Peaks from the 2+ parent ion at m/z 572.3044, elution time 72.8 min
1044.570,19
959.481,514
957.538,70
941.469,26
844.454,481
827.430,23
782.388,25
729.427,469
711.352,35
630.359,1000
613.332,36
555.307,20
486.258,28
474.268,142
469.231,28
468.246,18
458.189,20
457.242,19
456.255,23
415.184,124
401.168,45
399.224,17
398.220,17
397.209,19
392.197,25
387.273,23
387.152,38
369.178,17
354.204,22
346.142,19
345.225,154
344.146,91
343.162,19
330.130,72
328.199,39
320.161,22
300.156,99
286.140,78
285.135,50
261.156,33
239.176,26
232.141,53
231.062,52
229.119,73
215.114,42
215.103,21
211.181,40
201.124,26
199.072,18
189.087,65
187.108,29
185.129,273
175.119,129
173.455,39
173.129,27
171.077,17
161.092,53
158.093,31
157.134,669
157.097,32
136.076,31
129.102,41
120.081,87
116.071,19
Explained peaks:
mz,ion
175.119,y(1)
232.141,y(2)
345.225,y(3)
474.268,y(4)
630.359,y(6)
729.427,y(7)
844.454,y(8)
959.481,y(9)
185.129,b(2)
300.156,b(3)
415.184,b(4)
158.093,y(1)-NH3
215.114,y(2)-NH3
328.199,y(3)-NH3
456.255,y(4)-H2O
457.242,y(4)-NH3
613.332,y(6)-NH3
827.430,y(8)-NH3
941.469,y(9)-H2O
157.134,a(2)
129.102,internal VG-CO
157.097,internal VG
187.108,internal DV-CO
201.124,internal LD-CO
215.103,internal DV
229.119,internal LD
231.062,internal DD
286.140,internal GVE
330.130,internal DDV
344.146,internal LDD
387.152,internal DDVG
399.224,internal GVEL
Sequence: ALDDVGVELGR (confidence 99%)
PTMs: none
Error: +1.0 ppm
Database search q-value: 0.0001
Species: Fusobacterium nucleatum
Residues the ladder does not order: A1-L2, G6-V7

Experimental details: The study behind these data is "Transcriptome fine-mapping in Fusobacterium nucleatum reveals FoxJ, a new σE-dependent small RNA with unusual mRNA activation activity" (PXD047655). Organism(s): Fusobacterium nucleatum subsp. nucleatum ATCC 23726. Recorded for this sample: strain: ATCC 23726; material: cells; genome: NZ_CP028109.1. The enzyme used for digestion was trypsin. Instrument: Orbitrap Fusion, HCD.